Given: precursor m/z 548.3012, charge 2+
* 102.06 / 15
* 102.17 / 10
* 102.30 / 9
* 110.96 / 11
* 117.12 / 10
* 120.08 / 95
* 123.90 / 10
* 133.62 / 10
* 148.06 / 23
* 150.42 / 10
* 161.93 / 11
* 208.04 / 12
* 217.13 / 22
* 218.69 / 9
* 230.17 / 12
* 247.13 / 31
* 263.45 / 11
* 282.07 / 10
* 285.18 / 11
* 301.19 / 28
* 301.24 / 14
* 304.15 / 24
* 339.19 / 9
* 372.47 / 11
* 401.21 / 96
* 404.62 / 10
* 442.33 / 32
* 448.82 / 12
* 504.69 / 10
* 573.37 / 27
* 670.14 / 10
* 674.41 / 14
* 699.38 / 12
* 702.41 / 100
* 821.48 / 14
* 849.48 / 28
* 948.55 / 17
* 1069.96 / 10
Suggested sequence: (+229.16)-VLMEFVE
Chance of being right: 95%
Modifications: a TMT 6/10/11-plex tag on the N-terminus | Calculated monoisotopic mass: 1094.5885 Da | Precursor mass error: -0.6 ppm | Matched intensity: 50% | Bond coverage: 5 of 6 | Precursor neutral mass: 1094.588 Da | Termini: one end was not made by the enzyme
Interpreted peaks:
102.06: immonium E
120.08: immonium F
148.06: y1
230.17: cleaved tag
247.13: y2
442.33: b2
573.37: b3
674.41: a4
702.41: b4
821.48: a5
849.48: b5
948.55: b6

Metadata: Organism of origin: Mus musculus. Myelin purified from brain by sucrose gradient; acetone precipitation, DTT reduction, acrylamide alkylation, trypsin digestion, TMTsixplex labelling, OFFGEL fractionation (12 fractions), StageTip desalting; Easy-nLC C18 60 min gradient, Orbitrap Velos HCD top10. Experimental condition: material: brain myelin; mixed conditions: wild type and FA2H knockout at 6, 13 and 17 months. The digestion used trypsin. The instrument used was LTQ Orbitrap Velos. Where isotope peaks gave a fragment's charge, it was converted to its singly charged m/z.